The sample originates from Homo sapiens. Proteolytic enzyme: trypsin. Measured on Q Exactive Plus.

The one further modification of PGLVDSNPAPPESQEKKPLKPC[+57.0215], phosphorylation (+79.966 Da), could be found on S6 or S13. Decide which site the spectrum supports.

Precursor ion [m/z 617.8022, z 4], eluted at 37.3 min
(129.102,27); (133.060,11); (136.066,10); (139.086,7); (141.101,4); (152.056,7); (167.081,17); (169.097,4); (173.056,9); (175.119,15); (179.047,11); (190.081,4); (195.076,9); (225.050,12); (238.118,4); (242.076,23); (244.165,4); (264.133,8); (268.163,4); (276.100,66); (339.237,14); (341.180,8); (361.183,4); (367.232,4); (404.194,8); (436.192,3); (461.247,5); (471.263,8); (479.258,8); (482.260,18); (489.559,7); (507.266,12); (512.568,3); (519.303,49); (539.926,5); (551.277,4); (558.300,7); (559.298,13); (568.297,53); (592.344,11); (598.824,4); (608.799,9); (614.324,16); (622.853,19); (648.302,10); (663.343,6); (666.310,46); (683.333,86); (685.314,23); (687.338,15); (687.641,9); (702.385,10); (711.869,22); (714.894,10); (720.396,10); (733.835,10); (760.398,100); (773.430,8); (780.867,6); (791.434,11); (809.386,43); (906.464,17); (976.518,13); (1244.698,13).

The site is S13, that is, PGLVDSNPAPPES[+79.9663]QEKKPLKPC[+57.0215]. Localization to S13 is in line with y13+++ at 539.926, b7+ at 683.333 and y13++ at 809.386; localization to S6 is not.

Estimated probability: 99%
Matched peaks:
  141.101 int(PA-CO)
  169.097 int(PA)
  179.047 y1+
  268.163 b3+
  276.100 y2+
  339.237 a4+
  367.232 b4+
  404.194 y3+
  482.260 b5+
  539.926 y13+++
  551.277 b6-H2O+
  598.824 y10-H3PO4++
  663.343 y11-H3PO4++
  666.310 b7-NH3+
  683.333 b7+
  711.869 y12-H3PO4++
  760.398 y13-H3PO4++
  809.386 y13++